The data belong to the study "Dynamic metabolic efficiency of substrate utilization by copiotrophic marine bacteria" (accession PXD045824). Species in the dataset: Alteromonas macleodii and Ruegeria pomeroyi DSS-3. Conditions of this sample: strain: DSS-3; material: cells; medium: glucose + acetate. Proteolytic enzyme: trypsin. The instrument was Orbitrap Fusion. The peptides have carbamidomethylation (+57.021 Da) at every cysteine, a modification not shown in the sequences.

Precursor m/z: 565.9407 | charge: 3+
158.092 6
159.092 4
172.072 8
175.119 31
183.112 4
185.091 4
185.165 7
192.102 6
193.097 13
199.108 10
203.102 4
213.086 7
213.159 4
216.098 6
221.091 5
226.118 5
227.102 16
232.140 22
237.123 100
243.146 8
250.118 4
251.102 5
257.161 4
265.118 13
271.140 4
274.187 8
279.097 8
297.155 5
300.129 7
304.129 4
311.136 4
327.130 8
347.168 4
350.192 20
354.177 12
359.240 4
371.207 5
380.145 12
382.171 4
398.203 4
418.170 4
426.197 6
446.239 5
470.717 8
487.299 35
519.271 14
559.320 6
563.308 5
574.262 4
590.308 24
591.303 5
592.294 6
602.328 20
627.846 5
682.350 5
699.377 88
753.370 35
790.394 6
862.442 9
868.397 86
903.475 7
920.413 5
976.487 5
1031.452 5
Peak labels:
mz,ion
158.092,y_1-NH3
175.119,y_1
257.161,y_2-NH3
271.140,internal-NGV
274.187,y_2
300.129,b_4
327.130,internal-PDN
350.192,y_6++
382.171,b_5-NH3
426.197,internal-PDNV
487.299,y_4
602.328,y_5
682.350,y_6-NH3
699.377,y_6
862.442,y_7
976.487,y_8
Possible identities:
#1 GANGVGYTNYPDNVVR (confident, 99%)
Modified residues: none | Precursor error: -0.6 ppm | Share of listed intensity explained: 32% | Cleavages seen: 8 of 15 | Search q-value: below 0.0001 | From protein: Pyruvate carboxylase (pyc, Q5LU87) | Protein's organism: Ruegeria pomeroyi
Likely co-fragmented peptide: TYDYACALR [z=2] - b_2 265.118, y_3 359.240, b_3 380.145, y_4 519.271, y_5 590.308, y_6 753.370, y_7 868.397